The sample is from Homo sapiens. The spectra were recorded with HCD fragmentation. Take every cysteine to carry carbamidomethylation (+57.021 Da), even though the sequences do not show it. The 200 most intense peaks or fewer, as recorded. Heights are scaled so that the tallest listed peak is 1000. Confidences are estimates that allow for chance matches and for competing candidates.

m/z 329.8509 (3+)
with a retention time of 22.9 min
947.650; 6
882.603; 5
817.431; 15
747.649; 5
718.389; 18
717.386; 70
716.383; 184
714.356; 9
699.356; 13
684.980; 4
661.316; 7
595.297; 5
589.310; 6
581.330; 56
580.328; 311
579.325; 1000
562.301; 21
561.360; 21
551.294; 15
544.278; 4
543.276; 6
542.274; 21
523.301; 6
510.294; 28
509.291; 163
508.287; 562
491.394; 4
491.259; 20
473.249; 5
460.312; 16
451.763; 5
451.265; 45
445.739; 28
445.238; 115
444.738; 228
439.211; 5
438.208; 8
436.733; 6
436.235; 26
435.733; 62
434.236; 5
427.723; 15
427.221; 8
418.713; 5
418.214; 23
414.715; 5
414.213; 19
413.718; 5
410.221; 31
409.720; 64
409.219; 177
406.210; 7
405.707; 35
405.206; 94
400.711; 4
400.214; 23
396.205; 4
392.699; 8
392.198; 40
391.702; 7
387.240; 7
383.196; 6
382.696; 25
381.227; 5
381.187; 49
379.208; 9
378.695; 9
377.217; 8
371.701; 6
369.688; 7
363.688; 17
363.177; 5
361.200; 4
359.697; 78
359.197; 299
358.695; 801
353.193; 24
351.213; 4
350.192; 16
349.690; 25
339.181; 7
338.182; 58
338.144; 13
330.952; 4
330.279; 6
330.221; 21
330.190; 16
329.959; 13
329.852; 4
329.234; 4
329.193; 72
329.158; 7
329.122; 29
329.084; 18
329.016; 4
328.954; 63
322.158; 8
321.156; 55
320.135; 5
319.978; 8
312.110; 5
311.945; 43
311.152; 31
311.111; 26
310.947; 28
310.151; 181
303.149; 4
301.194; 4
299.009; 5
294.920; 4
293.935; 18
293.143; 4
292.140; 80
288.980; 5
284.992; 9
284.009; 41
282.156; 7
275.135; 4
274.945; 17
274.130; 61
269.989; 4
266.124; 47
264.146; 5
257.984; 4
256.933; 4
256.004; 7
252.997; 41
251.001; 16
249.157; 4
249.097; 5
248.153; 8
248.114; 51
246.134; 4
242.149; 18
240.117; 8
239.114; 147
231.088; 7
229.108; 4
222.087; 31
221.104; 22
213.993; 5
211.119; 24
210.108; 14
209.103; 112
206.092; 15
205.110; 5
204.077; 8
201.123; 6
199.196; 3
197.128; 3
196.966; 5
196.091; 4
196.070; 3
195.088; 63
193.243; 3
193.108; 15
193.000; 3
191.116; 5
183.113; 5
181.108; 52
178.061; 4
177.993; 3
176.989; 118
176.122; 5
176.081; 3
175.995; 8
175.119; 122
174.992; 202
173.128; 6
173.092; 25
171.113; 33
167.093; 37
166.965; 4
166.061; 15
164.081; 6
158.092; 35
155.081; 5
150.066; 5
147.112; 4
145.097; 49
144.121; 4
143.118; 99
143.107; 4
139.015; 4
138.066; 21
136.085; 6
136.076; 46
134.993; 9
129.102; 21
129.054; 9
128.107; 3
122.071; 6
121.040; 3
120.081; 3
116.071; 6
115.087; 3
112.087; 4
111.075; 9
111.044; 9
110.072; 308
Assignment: VATHAGLYR
Assignment confidence: 0.99
Modifications: none; Mass error: +1.1 ppm; Explained intensity: 74%; Cleavages seen: 8 of 8; Organism: Homo sapiens; Neutral mass: 986.531 Da
Explained peaks: 110.07 Imm-H, 111.08 Imm-H isotope, 112.09 Imm-R-NH3, 136.08 Imm-Y, 143.12 a(2), 144.12 a(2) isotope, 145.10 internal-AT-CO, 155.08 internal-AT-H2O, 158.09 y(1)-NH3, 171.11 b(2), 173.09 internal-AT, 175.12 y(1), 176.12 y(1) isotope, 181.11 internal-HA-CO, 209.10 internal-HA, 210.11 internal-HA isotope, 211.12 internal-TH-CO, 221.10 internal-TH-H2O, 239.11 internal-TH, 240.12 internal-TH isotope, 242.15 internal-AGL, 246.13 y(4)-NH3²⁺, 266.12 internal-HAG, 292.14 internal-ATH-H2O, 293.14 internal-ATH-H2O isotope, 310.15 internal-ATH, 311.15 internal-ATH isotope, 321.16 y(2)-NH3, 322.16 y(2)-NH3 isotope, 329.85 precursor³⁺, 338.18 y(2), 358.70 y(6)²⁺, 359.20 y(6)²⁺ isotope, 359.70 y(6)²⁺ 2nd isotope, 379.21 internal-HAGL, 381.19 internal-ATHA, 381.23 a(4), 400.21 y(7)-H2O²⁺, 409.22 b(4), 410.22 b(4) isotope, 434.24 y(3)-NH3, 435.73 y(8)-H2O²⁺, 436.24 y(8)-H2O²⁺ isotope, 436.73 y(8)-H2O²⁺ 2nd isotope, 444.74 y(8)²⁺, 445.24 y(8)²⁺ isotope, 445.74 y(8)²⁺ 2nd isotope, 451.27 y(3), 491.26 y(4)-NH3, 508.29 y(4), 509.29 y(4) isotope, 510.29 y(4) 2nd isotope, 562.30 y(5)-NH3, 579.33 y(5), 580.33 y(5) isotope, 581.33 y(5) 2nd isotope, 699.36 y(6)-NH3, 716.38 y(6), 717.39 y(6) isotope, 718.39 y(6) 2nd isotope, 817.43 y(7)